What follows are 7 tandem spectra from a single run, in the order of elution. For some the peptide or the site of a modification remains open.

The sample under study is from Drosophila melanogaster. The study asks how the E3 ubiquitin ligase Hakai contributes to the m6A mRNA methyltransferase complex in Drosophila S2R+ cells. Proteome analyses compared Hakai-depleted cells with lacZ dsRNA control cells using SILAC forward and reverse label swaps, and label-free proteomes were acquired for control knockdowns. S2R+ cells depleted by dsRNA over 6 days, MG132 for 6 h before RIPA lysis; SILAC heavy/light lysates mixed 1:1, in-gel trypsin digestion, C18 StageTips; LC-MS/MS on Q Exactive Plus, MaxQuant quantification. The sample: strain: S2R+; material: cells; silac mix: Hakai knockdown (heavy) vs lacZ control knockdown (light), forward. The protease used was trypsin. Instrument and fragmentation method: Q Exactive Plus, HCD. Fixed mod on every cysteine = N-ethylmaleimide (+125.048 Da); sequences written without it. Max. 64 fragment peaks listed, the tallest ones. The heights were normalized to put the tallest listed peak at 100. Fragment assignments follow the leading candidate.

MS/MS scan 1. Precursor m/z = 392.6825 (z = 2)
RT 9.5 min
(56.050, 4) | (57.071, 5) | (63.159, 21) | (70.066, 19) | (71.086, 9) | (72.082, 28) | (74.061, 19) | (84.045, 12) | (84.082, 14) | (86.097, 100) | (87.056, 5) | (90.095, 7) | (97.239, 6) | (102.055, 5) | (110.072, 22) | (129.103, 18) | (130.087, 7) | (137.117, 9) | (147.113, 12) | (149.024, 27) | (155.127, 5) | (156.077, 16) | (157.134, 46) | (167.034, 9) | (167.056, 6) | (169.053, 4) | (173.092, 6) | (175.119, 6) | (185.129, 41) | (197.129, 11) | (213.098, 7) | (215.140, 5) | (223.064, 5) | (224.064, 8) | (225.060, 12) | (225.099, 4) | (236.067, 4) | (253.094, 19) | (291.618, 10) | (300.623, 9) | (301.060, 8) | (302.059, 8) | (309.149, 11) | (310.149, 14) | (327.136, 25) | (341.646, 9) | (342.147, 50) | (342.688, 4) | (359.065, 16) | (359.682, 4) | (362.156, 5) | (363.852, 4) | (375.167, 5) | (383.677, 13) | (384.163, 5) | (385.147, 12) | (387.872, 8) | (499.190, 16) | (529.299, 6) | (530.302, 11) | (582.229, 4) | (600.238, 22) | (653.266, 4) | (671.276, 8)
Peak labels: 156.077 is y1, 213.098 is y2, 384.163 is y4, 499.190 is y5, 600.238 is y6, 300.623 is y6(2+), 671.276 is y7, 185.129 is b2, 582.229 is y6-H2O, 291.618 is y6-H2O(2+), 653.266 is y7-H2O, 157.134 is a2, 383.677 is p-H2O(2+), 173.092 is internal-AT, 74.061 is Imm-T, 86.097 is Imm-L/I, 87.056 is Imm-N, 110.072 is Imm-H
First choice: LATN[+0.9840]GNGH (55%) / LATNGN[+0.9840]GH (40%)
Too few site-determining ions to place the modification firmly.
Protein: Inositol-3-phosphate synthase (Inos, O97477)
Protein positions: 558-565

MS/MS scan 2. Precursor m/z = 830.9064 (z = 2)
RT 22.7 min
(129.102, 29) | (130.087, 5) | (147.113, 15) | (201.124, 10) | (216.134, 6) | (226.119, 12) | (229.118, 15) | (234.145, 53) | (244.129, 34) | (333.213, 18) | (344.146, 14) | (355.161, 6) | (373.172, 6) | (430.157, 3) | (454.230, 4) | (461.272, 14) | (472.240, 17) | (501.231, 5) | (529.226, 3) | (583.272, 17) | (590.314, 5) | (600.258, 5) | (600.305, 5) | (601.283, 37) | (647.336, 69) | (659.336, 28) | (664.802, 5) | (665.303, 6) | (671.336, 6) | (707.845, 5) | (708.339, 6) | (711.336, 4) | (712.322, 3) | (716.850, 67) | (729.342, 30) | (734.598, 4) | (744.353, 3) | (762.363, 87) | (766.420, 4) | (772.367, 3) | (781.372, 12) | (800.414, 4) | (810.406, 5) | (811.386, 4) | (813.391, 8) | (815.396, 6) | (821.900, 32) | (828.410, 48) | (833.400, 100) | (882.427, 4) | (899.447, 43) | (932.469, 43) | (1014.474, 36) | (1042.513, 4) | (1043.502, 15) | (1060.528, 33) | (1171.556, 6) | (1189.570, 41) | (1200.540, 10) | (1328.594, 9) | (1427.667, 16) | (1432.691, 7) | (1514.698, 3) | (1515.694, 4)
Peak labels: 147.113 is y1, 234.145 is y2, 333.213 is y3, 461.272 is y4, 590.314 is y5, 647.336 is y6, 762.363 is y7, 833.400 is y8, 932.469 is y9, 1060.528 is y10, 1189.570 is y11, 659.336 is y12(2+), 1432.691 is y13, 716.850 is y13(2+), 781.372 is y14(2+), 229.118 is b2, 344.146 is b3, 472.240 is b4, 601.283 is b5, 729.342 is b6, 828.410 is b7, 899.447 is b8, 1014.474 is b9, 1200.540 is b11, 1328.594 is b12, 664.802 is b12(2+), 1427.667 is b13, 1514.698 is b14, 129.102 is y1-H2O, 130.087 is y1-NH3, 216.134 is y2-H2O, 744.353 is y7-H2O, 373.172 is y7-NH3(2+), 815.396 is y8-H2O, 1042.513 is y10-H2O, 1043.502 is y10-NH3, 1171.556 is y11-H2O, 707.845 is y13-H2O(2+), 708.339 is y13-NH3(2+), 772.367 is y14-H2O(2+), 454.230 is b4-H2O, 583.272 is b5-H2O, 711.336 is b6-H2O, 712.322 is b6-NH3, 810.406 is b7-H2O, 811.386 is b7-NH3, 882.427 is b8-NH3, 201.124 is a2, 800.414 is a7, 821.900 is p-H2O(2+), 244.129 is internal-DK, 430.157 is internal-N[+0.9840]GEQ, 501.231 is internal-DKEQ, 665.303 is b12(2+) iso1, 1515.694 is b14 iso1
First choice: VEDKEQVAN[+0.9840]GEQVSK (99%)
Theoretical neutral mass: 1659.7952 Da
Precursor mass error: +1.9 ppm
Bond coverage: 14 of 14
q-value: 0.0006
Protein: Aspartate--tRNA ligase, cytoplasmic (AspRS, Q9XYM1)
Protein positions: 2-16

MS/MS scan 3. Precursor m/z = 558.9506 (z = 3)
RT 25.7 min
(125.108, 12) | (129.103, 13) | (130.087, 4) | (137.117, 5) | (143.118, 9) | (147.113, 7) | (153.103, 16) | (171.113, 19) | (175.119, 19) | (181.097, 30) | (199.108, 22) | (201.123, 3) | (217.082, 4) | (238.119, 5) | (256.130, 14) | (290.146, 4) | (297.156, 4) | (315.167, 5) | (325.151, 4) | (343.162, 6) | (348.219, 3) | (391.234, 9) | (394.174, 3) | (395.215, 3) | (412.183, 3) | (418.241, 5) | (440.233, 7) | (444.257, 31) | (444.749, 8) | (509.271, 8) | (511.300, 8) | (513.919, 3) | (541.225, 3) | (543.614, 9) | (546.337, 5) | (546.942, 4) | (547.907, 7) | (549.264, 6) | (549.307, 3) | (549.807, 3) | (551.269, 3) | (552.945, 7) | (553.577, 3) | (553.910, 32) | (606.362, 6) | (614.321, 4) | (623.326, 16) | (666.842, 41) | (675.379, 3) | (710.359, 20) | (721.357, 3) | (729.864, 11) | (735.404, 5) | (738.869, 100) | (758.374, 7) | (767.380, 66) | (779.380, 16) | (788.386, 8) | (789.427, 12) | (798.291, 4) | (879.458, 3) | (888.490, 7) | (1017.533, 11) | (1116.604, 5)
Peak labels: 175.119 is y1, 290.146 is y2, 418.241 is y3, 546.337 is y4, 675.379 is y5, 789.427 is y6, 395.215 is y6(2+), 888.490 is y7, 444.749 is y7(2+), 1017.533 is y8, 509.271 is y8(2+), 1116.604 is y9, 623.326 is y10(2+), 666.842 is y11(2+), 710.359 is y12(2+), 738.869 is y13(2+), 767.380 is y14(2+), 199.108 is b2, 256.130 is b3, 343.162 is b4, 614.321 is y10-H2O(2+), 729.864 is y13-H2O(2+), 758.374 is y14-H2O(2+), 181.097 is b2-H2O, 238.119 is b3-H2O, 325.151 is b4-H2O, 412.183 is b5-H2O, 541.225 is b6-H2O, 171.113 is a2, 315.167 is a4, 552.945 is p-H2O(3+), 217.082 is internal-SE
First choice: [+42.0106]-VGGSSEVEVNEKKDR (85%) / other (15%)
Theoretical neutral mass: 1673.8220 Da
Precursor mass error: +4.7 ppm
Bond coverage: 14 of 14
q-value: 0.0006
Protein: Heat shock protein 60A (Hsp60A, O02649)
Protein positions: 402-416

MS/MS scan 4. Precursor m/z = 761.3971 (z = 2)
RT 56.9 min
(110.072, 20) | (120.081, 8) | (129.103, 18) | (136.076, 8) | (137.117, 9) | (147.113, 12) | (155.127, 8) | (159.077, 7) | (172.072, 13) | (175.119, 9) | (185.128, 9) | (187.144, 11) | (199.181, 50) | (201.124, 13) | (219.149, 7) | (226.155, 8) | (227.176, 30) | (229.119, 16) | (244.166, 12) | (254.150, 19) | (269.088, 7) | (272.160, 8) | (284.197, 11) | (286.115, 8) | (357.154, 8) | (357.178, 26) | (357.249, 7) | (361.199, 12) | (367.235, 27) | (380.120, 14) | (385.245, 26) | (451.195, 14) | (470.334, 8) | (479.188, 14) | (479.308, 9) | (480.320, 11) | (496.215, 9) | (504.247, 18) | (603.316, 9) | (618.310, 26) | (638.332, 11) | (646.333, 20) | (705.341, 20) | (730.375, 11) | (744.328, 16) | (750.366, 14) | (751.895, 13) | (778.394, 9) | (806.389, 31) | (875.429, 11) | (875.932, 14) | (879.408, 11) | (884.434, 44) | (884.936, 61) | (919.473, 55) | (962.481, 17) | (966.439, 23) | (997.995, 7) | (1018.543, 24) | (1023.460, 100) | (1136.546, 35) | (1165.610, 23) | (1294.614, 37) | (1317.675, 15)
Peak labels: 155.127 is y1, 618.310 is y5, 705.341 is y6, 806.389 is y7, 919.473 is y8, 1018.543 is y9, 1165.610 is y10, 229.119 is b2, 357.178 is b3, 504.247 is b4, 603.316 is b5, 137.117 is y1-H2O, 638.332 is y11-H2O(2+), 201.124 is a2, 110.072 is Imm-H, 120.081 is Imm-F
First choice: VEQFVLTSPHDNK[+8.0142] (98%)
Theoretical neutral mass: 1520.7715 Da
Precursor mass error: +5.4 ppm
Bond coverage: 8 of 12
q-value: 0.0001
Protein: serine--tRNA ligase (SerRS, Q9VQL1)
Protein positions: 325-337
Probable second peptide in the scan: LLGTIGSESETNTAK/2 at m/z 760.89, with 147.113 is y1, 227.176 is b2, 284.197 is b3, 385.245 is b4, 750.366 is y7, 879.408 is y8, 966.439 is y9, 1023.460 is y10, 1136.546 is y11, 1294.614 is y13

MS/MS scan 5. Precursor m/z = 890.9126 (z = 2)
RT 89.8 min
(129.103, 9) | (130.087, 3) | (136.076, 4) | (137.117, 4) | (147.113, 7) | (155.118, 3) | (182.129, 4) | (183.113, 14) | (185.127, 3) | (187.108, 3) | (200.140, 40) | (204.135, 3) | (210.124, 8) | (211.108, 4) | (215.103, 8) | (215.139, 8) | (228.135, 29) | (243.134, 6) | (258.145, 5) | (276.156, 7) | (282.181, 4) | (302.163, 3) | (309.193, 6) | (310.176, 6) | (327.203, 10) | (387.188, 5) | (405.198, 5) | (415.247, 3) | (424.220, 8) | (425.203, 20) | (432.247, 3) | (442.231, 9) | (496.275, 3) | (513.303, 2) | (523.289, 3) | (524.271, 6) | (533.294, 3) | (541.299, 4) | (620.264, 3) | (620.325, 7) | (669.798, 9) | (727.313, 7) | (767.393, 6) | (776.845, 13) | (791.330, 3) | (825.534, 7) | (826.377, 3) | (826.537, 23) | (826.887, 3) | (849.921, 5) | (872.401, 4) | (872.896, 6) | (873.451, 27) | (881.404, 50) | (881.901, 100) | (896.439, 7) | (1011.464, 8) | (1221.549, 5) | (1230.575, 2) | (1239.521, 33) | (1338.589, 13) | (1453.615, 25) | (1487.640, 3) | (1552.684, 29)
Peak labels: 147.113 is y1, 276.156 is y2, 405.198 is y3, 533.294 is y4, 620.325 is y5, 767.393 is y6, 896.439 is y7, 1011.464 is y8, 1239.521 is y9, 620.264 is y9(2+), 1338.589 is y10, 669.798 is y10(2+), 1453.615 is y11, 727.313 is y11(2+), 1552.684 is y12, 776.845 is y12(2+), 826.377 is y13(2+), 228.135 is b2, 327.203 is b3, 442.231 is b4, 541.299 is b5, 129.103 is y1-H2O, 130.087 is y1-NH3, 258.145 is y2-H2O, 387.188 is y3-H2O, 210.124 is b2-H2O, 211.108 is b2-NH3, 309.193 is b3-H2O, 310.176 is b3-NH3, 424.220 is b4-H2O, 425.203 is b4-NH3, 523.289 is b5-H2O, 524.271 is b5-NH3, 1487.640 is b12-NH3, 200.140 is a2, 513.303 is a5, 881.404 is p-H2O(2+), 881.901 is p-NH3(2+), 187.108 is internal-VD-CO, 215.103 is internal-VD
First choice: QVVDVCDEFSKEEK selected as M+1 (99%)
Theoretical neutral mass: 1778.8033 Da
Bond coverage: 13 of 13
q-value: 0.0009

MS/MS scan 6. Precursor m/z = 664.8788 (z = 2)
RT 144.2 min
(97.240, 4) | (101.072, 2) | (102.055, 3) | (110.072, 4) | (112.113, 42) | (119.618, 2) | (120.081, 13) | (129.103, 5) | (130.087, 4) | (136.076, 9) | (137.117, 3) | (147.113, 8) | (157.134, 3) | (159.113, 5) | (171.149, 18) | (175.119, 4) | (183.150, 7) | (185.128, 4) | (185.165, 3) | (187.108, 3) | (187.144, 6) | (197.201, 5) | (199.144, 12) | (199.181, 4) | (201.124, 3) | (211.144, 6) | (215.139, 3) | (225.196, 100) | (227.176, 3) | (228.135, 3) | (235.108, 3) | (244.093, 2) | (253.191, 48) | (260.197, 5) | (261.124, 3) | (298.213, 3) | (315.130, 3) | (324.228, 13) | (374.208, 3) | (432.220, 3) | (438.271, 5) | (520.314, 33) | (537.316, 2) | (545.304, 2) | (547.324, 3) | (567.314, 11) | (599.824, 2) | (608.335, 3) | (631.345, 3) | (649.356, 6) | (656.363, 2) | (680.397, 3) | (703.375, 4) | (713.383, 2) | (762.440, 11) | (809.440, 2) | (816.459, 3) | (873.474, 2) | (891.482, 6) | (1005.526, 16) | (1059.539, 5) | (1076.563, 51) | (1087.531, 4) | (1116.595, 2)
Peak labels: 147.113 is y1, 260.197 is y2, 520.314 is y4, 649.356 is y5, 762.440 is y6, 891.482 is y7, 1005.526 is y8, 1076.563 is y9, 253.191 is b2, 324.228 is b3, 438.271 is b4, 567.314 is b5, 680.397 is b6, 809.440 is b7, 129.103 is y1-H2O, 130.087 is y1-NH3, 631.345 is y5-H2O, 873.474 is y7-H2O, 1059.539 is y9-NH3, 112.113 is a1, 225.196 is a2, 656.363 is p-NH3(2+), 157.134 is internal-LA-CO, 185.128 is internal-LA, 244.093 is internal-NE, 261.124 is internal-PY, 315.130 is internal-ANE, 374.208 is internal-PYI, 102.055 is Imm-E, 136.076 is Imm-Y
First choice: [+26.0157]-LLANELEPYIK (70%) / other (30%)

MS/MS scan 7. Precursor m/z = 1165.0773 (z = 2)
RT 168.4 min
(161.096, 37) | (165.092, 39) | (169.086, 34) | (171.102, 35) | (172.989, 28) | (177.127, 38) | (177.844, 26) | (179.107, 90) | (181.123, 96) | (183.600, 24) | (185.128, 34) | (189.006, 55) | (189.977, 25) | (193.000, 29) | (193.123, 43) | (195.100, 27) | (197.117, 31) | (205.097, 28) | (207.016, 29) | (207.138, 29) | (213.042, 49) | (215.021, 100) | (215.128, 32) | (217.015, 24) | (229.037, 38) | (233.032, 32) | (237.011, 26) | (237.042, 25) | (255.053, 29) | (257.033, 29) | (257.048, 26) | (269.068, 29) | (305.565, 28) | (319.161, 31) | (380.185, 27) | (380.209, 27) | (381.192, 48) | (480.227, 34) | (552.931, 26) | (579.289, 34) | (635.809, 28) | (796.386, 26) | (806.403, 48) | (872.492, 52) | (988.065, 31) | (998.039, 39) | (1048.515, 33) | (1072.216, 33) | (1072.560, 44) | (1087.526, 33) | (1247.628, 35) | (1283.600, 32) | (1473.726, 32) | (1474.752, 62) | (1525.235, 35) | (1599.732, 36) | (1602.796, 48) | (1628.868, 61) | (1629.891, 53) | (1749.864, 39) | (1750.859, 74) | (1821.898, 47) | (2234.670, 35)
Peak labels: 319.161 is y3, 872.492 is y9, 1072.560 is y11, 1474.752 is y15, 1750.859 is y17, 1821.898 is y18, 205.097 is b2, 579.289 is b6, 1599.732 is b16
First choice: GFGFVAFETTEAAEAAVQALN[+0.9840]GK (75%) / other (25%)